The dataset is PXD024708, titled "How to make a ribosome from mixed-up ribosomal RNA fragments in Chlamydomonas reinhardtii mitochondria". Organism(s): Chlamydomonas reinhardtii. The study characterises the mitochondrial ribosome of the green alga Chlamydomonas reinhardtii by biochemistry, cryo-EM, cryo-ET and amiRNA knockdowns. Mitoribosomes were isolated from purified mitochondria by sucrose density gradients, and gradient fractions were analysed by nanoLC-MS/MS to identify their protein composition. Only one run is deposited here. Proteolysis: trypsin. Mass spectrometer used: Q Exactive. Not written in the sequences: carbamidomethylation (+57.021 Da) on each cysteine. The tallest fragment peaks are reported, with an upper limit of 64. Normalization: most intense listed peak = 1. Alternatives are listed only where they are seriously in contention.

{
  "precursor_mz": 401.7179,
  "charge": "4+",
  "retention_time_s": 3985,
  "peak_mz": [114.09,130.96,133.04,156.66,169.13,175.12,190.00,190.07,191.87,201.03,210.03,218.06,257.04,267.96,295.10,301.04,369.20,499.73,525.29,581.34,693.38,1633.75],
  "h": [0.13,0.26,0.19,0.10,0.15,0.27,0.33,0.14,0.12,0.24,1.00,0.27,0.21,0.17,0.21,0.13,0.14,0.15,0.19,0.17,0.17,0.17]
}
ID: IGCPVIRDPAGVGHR
Conf.: 90%
Explained intensity: 20%
Cleavages seen: 4 of 14
From protein: Uncharacterized protein (CHLRE_06g303850v5, A0A2K3DR53)
Protein positions: 242-256
Species: Chlamydomonas reinhardtii
Measured neutral mass: 1602.842 Da
Explained peaks: 133.04 immonium C(cam), 175.12 y1, 369.20 y3, 525.29 y5, 693.38 y7